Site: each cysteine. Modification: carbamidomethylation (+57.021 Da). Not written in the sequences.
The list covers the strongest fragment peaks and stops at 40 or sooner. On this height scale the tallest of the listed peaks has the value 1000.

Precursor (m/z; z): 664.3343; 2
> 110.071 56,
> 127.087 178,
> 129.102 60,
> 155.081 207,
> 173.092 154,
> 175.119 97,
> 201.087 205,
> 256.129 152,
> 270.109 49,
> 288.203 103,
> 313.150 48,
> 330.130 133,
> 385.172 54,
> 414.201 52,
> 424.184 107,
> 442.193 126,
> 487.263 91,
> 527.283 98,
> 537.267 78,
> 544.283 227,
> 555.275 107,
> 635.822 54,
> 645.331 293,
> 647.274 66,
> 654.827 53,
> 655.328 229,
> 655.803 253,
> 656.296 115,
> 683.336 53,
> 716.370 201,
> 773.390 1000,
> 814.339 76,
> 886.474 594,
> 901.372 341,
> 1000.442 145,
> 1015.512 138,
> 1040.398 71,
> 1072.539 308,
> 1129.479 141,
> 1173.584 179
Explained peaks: 175.119 -> y1; 487.263 -> y5; 544.283 -> y6; 645.331 -> y7; 716.370 -> y8; 773.390 -> y9; 886.474 -> y10; 1015.512 -> y11; 1072.539 -> y12; 1173.584 -> y13; 635.822 -> y14^2+; 155.081 -> b2; 256.129 -> b3; 313.150 -> b4; 442.193 -> b5; 555.275 -> b6; 683.336 -> b8; 424.184 -> b5-H2O; 537.267 -> b6-H2O; 127.087 -> a2; 414.201 -> a5; 527.283 -> a6; 655.328 -> parent-H2O^2+; 173.092 -> AT internal; 385.172 -> PTGE internal
Candidate: GPTGELGATGPAGSR
Estimated confidence: almost certain
Alternatives: nothing close
Molecular formula: C54H90N18O21
Theoretical neutral mass: 1326.6528 Da
Error: +0.9 ppm
Matched intensity: 72%
Bond coverage: 11 of 14
Source protein: Collagen, type I, alpha 2 (COL1A2, A0A8D3AQV8)
Species: Scophthalmus maximus
Residues whose order the peaks leave open: P11-S14

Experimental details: Material from Scophthalmus maximus was analysed. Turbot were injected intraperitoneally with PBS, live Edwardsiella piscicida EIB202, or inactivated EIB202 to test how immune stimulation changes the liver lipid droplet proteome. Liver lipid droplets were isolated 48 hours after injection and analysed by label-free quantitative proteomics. Recorded for this sample: material: liver lipid droplets; time: 48 hours post-injection; treatment: PBS injection (control). Proteolytic enzyme: trypsin. Mass spectrometer Q Exactive HF, fragmentation HCD.